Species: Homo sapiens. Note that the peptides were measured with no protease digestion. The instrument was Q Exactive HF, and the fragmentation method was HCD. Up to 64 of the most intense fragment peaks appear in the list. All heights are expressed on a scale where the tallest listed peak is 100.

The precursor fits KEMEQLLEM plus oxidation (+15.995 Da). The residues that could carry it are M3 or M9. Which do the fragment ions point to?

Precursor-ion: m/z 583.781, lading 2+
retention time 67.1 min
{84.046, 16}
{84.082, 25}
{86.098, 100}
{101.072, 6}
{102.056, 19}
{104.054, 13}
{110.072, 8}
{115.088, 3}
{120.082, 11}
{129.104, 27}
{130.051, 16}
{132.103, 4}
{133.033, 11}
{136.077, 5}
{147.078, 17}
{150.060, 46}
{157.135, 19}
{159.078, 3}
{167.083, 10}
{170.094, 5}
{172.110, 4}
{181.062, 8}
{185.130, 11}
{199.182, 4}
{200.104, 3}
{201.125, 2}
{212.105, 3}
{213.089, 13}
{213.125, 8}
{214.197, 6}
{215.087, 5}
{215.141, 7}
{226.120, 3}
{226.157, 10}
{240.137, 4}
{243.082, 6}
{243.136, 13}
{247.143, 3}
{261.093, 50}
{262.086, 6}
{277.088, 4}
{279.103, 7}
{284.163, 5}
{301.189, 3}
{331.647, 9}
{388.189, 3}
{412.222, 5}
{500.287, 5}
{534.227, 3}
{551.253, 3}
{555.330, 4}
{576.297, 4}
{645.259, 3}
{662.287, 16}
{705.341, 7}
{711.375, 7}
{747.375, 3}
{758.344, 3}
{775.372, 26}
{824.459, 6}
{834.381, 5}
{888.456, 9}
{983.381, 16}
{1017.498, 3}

M3, not M9, is consistent with y1+ at 150.060, b5+ at 662.287 and b6+ at 775.372. The residue carrying it is M3: KEM[+15.9949]EQLLEM.

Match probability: 99%
Fragment ions: 150.060 -> y1+, 279.103 -> y2+, 534.227 -> b4+, 662.287 -> b5+, 331.647 -> b5++, 775.372 -> b6+, 388.189 -> b6++, 888.456 -> b7+, 1017.498 -> b8+, 261.093 -> y2-H2O+, 240.137 -> b2-H2O+, 645.259 -> b5-NH3+, 711.375 -> b6-CH4SO+, 758.344 -> b6-NH3+, 824.459 -> b7-CH4SO+, 747.375 -> a6+, 215.141 -> int(LE-CO), 243.136 -> int(LE), 277.088 -> int(EM[+15.9949]), 84.046 -> E-H2O immonium, 84.082 -> K-NH3 immonium, 86.098 -> L/I immonium, 101.072 -> Q immonium, 102.056 -> E immonium, 104.054 -> M immonium